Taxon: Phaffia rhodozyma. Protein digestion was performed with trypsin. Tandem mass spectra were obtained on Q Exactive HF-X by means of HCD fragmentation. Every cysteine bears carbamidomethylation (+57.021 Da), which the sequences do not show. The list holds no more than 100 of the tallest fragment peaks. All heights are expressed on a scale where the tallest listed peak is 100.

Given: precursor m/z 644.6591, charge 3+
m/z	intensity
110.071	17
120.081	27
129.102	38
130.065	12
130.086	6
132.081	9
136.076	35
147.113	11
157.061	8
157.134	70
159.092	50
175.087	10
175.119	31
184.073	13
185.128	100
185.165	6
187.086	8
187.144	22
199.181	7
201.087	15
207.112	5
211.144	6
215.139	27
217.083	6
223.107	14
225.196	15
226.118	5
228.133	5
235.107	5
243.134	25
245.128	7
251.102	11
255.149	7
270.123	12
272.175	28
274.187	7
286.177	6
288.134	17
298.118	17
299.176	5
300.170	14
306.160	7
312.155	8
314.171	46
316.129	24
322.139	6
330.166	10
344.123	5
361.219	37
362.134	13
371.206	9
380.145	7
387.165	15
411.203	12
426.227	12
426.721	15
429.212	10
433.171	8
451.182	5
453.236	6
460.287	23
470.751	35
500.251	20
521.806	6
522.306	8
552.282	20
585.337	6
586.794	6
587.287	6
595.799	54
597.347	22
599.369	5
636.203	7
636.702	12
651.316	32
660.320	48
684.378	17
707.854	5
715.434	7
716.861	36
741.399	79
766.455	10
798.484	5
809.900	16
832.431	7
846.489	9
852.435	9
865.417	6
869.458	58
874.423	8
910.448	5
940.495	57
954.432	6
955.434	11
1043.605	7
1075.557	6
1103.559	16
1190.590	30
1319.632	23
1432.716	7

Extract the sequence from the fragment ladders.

From precursor m/z 644.6591 and charge 3+, the neutral mass comes to 1930.955 Da.

y series, C-terminal residue first, counted from water plus a proton (19.018):
y1 175.119: +156.101 = R
y2 274.187: +99.068 = V
y3 361.219: +87.032 = S
y4 460.287: +99.068 = V
y5 597.347: +137.060 = H
y6 684.378: +87.031 = S
y7 741.399: +57.021 = G
y8 869.458: +128.059 = Q
y9 940.495: +71.037 = A
y10 1103.559: +163.064 = Y
y11 1190.590: +87.031 = S
y12 1319.632: +129.042 = E
y13 1432.716: +113.084 = L/I
The gap from the last y ion to the whole peptide (MH+) is 499.25, which corresponds to a stretch that the mass alone does not identify

b series, N-terminal residue first, counted from a proton (1.007):
b2 185.128: +184.121 = a gap, perhaps A + L/I
b3 314.171: +129.043 = E
b4 500.251: +186.080 = W

So far the sequence reads [184.121 Da]EWLESYAQGSHVSVR, with masses in place of the unread parts. L is written for L/I.

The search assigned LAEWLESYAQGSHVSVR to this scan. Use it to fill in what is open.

Gap 184.121 -> LA (184.121)
Whole peptide: calculated 1930.954 Da, measured 1930.955.

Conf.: confident, 99%
Fragment ions:
b2: 185.128
y7: 741.399
a2: 157.134
y8: 869.458
y9: 940.495
y11^2: 595.799
imm. W: 159.092
y12^2: 660.320
b3: 314.171
y3: 361.219
y13^2: 716.861
y9^2: 470.751
imm. Y: 136.076
y12-18^2: 651.316
y1: 175.119
y11: 1190.590
int WL-28: 272.175
int LE-28: 215.139
int LE: 243.134
int EW: 316.129
y12: 1319.632
y4: 460.287
y5: 597.347
y10^2: 552.282
b4: 500.251
int EW-28: 288.134
int EW-18: 298.118
y6: 684.378
imm. H: 110.071
y10: 1103.559
y14^2: 809.900
int AEW: 387.165
int AE: 201.087
y8-17^2: 426.721
int WL: 300.170
int SY-28: 223.107
int ESY-18: 362.134
y8-18^2: 426.227
int EWL-18: 411.203
int SY: 251.102
int EWL: 429.212
int LES: 330.166
y7^2: 371.206
y8-17: 852.435
y15^2: 874.423
int LES-18: 312.155
y2: 274.187
int ESY: 380.145
y13: 1432.716
a3: 286.177
y11-17^2: 587.287
y15-18^2: 865.417
y11-18^2: 586.794
int ES: 217.083
int SYA: 322.139
int ESYA: 451.182
y13-18^2: 707.854
int YA-28: 207.112
y5^2: 299.176
int YA: 235.107